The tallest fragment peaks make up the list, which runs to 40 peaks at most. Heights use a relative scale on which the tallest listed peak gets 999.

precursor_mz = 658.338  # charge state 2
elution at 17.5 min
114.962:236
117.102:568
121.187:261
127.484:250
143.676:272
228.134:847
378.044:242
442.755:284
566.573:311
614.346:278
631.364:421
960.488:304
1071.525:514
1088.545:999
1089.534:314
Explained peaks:
m/z 228.134: b2
m/z 614.346: y5-17
m/z 631.364: y5
m/z 960.488: y8
m/z 1071.525: y9-17
m/z 1088.545: y9
Rank 1: VQQDDVIEIEK
Certainty: 90%
Molecular formula: C56H94N14O22 | Monoisotopic mass: 1314.6667 Da | Intensity explained: 55% | Bonds covered: 3 of 10 | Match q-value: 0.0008 | Protein: Large ribosomal subunit protein bL21 (rplU, A0A4P9C3V0) | Residues: 14-24

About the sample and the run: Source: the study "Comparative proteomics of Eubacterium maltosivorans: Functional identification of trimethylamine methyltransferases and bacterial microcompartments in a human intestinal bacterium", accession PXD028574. Biological source: Eubacterium maltosivorans. Sample details: material: cells; medium: basal medium with 2.5 g/L peptone and 2.5 g/L yeast extract; treatment: betaine; dose: 20 mM; time: late exponential phase. Enzyme: trypsin. These are HCD spectra acquired on Orbitrap Exploris 480.